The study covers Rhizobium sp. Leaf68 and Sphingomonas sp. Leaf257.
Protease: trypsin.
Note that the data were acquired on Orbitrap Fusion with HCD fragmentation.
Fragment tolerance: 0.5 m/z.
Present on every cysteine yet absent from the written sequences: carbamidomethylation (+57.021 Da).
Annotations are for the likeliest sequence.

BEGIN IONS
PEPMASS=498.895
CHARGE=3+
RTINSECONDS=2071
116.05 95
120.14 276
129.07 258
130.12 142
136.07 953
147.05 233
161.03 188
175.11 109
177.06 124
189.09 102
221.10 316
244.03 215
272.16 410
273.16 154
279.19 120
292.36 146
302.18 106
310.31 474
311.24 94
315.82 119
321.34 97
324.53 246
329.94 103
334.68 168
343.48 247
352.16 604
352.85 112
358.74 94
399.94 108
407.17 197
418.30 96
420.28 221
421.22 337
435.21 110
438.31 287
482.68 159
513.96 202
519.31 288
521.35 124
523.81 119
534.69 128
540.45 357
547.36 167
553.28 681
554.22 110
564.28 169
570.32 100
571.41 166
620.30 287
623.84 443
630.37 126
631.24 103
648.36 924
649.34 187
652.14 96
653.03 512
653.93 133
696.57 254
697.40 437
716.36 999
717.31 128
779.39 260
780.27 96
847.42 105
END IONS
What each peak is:
| m/z | ion |
|---|---|
| 310.31 | y2+ +YK |
| 438.31 | y3+ +Q |
| 553.28 | y4+ +D |
| 716.36 | y5+ +Y |
| 358.74 | y5++ |
| 847.42 | y6+ +M |
| 623.84 | y9++ +RNE |
| 697.40 | y10++ +F |
| 519.31 | b4+ |
| 648.36 | b5+ +E |
| 779.39 | b6+ +M |
| 420.28 | y3-H2O+ |
| 421.22 | y3-NH3+ |
| 630.37 | b5-H2O+ |
| 315.82 | b5-H2O++ |
| 221.10 | a2+ |
| 120.14 | immonium F |
| 136.07 | immonium Y |
| 554.22 | y4+ isotope |
| 649.34 | b5+ isotope |
| 717.31 | y5+ isotope |
| 780.27 | b6+ isotope |
Best match: TFRNEMYDQYK 99%
Elemental formula: C66H95N17O21S; Matched intensity: 51%; Observed mass: 1493.663 Da; Residues whose order the peaks leave open: R3-N4, Y10-K11